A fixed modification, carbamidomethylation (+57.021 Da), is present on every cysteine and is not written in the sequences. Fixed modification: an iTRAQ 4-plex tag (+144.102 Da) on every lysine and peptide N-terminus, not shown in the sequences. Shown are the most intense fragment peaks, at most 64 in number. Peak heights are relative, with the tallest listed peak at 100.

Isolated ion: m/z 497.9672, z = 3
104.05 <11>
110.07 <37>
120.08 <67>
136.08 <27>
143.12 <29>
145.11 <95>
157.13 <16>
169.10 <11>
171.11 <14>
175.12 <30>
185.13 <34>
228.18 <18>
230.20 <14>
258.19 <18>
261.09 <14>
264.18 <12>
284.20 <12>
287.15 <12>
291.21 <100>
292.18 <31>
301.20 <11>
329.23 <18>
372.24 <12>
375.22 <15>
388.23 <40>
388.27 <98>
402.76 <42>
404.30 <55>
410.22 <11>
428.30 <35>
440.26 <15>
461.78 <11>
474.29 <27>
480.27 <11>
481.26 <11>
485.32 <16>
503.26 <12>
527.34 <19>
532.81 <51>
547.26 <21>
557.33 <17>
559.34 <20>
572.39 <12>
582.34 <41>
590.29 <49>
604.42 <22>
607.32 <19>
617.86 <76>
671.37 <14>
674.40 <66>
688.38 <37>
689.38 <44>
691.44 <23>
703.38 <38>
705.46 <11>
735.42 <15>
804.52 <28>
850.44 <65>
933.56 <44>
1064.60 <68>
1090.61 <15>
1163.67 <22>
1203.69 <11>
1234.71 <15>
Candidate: IAVMELFRPK
Confidence in the match: secure
Mods: only the fixed ones; Molecular formula: C64[13C]6H118N16[15N]2O15S; Precursor error: -6.0 ppm; Explained intensity: 52%; Cleavages seen: 8 of 9; Protein match: DNA damage-binding protein 1 (Ddb1, Q3U1J4); Location: 61-70; Protein's organism: Mus musculus; Observed mass: 1490.880 Da
Marked peaks:
104.05 Imm-M
120.08 Imm-F
143.12 int(AV-CO)
145.11 cleaved tag
171.11 int(AV)
230.20 a1
258.19 b1
261.09 int(ME)
291.21 y1
329.23 b2
388.27 y2
402.76 y5 2+
428.30 b3
527.34 y3-NH3
532.81 y7 2+
559.34 b4
582.34 y8 2+
617.86 y9 2+
688.38 b5
691.44 y4
804.52 y5
933.56 y6
1064.60 y7
1163.67 y8
1234.71 y9

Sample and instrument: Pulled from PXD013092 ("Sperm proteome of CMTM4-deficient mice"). The biological material was derived from Mus musculus. Sample conditions: material: sperm; itraq mix: Cmtm4 knockout and wild type. Protease used: trypsin. The spectra were recorded on Q Exactive.